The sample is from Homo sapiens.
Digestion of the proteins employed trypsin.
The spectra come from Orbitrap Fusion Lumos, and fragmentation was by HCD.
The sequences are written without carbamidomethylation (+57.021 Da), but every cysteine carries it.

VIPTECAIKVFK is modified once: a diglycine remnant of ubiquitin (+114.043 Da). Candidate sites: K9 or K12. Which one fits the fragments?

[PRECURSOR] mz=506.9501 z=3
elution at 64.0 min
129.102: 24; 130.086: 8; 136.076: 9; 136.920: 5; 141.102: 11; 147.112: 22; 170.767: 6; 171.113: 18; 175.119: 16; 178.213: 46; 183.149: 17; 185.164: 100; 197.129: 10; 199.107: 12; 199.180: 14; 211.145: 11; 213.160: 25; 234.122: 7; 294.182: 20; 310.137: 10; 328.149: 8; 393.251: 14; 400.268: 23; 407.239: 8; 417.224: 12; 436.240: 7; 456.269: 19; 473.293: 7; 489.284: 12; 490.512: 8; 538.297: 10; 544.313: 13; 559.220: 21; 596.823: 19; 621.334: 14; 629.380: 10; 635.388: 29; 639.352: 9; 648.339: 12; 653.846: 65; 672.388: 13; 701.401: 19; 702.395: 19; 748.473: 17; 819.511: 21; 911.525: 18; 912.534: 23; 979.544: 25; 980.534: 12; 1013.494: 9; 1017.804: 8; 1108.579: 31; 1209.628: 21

K9 is the site: VIPTECAIK[GG]VFK. Compatible with y_1 at 147.112, y_3²⁺ at 197.129 and y_2 at 294.182: K9. Not compatible: K12.

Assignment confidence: 0.99
Assignments: y_1-H2O = 129.102 | y_1-NH3 = 130.086 | y_1 = 147.112 | internal PT-CO = 171.113 | internal IP-CO = 183.149 | a_2 = 185.164 | y_3²⁺ = 197.129 | internal PT = 199.107 | internal IP = 211.145 | b_2 = 213.160 | y_2 = 294.182 | internal PTE = 328.149 | y_3 = 393.251 | internal K[GG]VF = 489.284 | internal PTECA = 559.220 | y_4 = 635.388 | y_10²⁺ = 653.846 | y_5 = 748.473 | y_6 = 819.511 | y_7 = 979.544 | y_8 = 1108.579 | y_9 = 1209.628